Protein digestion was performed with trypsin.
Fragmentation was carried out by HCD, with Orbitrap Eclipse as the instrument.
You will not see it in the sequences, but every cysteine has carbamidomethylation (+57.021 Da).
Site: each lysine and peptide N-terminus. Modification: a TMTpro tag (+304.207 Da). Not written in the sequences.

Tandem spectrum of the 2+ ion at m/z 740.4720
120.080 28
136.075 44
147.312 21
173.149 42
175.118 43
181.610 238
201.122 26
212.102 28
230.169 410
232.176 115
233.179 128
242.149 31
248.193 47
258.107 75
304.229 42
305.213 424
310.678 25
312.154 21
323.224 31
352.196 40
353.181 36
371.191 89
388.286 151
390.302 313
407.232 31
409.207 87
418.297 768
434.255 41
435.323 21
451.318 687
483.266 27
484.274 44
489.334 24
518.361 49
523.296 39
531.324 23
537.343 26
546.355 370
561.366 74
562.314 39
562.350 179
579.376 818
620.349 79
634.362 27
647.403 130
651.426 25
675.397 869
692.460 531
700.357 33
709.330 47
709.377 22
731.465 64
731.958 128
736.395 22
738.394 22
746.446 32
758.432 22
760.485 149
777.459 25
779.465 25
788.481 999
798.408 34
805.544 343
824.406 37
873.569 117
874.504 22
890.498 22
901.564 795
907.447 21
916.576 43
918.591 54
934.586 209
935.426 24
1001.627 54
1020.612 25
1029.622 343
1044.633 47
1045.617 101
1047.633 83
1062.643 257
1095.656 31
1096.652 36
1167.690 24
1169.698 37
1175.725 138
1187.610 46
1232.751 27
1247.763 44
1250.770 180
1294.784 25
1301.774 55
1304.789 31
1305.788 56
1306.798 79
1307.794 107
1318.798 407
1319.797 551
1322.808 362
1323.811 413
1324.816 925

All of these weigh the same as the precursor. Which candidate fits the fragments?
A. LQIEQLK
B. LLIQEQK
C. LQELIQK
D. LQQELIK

The answer is C, LQELIQK. Count the b and y ions that match: 8 for A, 6 for B, 12 for C and 6 for D.

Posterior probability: 0.99
Assignments: 242.149 int IQ, 258.107 int QE, 305.213 whole tag, 353.181 int QEL-H2O, 371.191 int QEL, 390.302 a(1), 418.297 b(1), 451.318 y(1), 484.274 int QELI, 518.361 a(2), 546.355 b(2), 561.366 y(2)-H2O, 562.350 y(2)-NH3, 579.376 y(2), 647.403 a(3), 675.397 b(3), 692.460 y(3), 731.465 prec-H2O(2+), 731.958 prec-NH3(2+), 760.485 a(4), 788.481 b(4), 805.544 y(4), 873.569 a(5), 901.564 b(5), 916.576 y(5)-H2O, 934.586 y(5), 1001.627 a(6), 1029.622 b(6), 1044.633 y(6)-H2O, 1045.617 y(6)-NH3, 1062.643 y(6)